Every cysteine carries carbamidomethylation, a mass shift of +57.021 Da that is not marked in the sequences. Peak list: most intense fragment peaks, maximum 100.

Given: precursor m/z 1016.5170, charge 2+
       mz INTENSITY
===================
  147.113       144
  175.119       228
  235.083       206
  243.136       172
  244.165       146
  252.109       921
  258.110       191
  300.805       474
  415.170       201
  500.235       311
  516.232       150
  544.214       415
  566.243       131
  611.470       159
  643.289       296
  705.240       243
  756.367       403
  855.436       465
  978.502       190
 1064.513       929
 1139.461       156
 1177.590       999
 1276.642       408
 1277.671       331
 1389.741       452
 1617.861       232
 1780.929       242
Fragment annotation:
mz,ion
1177.590,y13
1064.513,y12
252.109,b2
855.436,b7
1389.741,y15
544.214,b4
756.367,b6
643.289,b5
1780.929,y18
1617.861,y17
175.119,y1
235.083,b2-NH3
415.170,b3
Peptide matches: {"NHYEVLVLGGGSGGITMATR": "90%"}
Mods: none
Matched intensity: 65%
Cleavages seen: 8 of 19
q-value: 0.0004
Order not fixed by the main ion series: N1-H2, G9-T19

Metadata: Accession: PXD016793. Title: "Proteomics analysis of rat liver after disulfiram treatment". This one is from Rattus norvegicus. Conditions of this sample: strain: Sprague-Dawley; material: liver; treatment: disulfiram; dose: 100 mg/kg body weight; medium: standard diet; time: 12 weeks. The protease used was trypsin. Instrument: Q Exactive, HCD.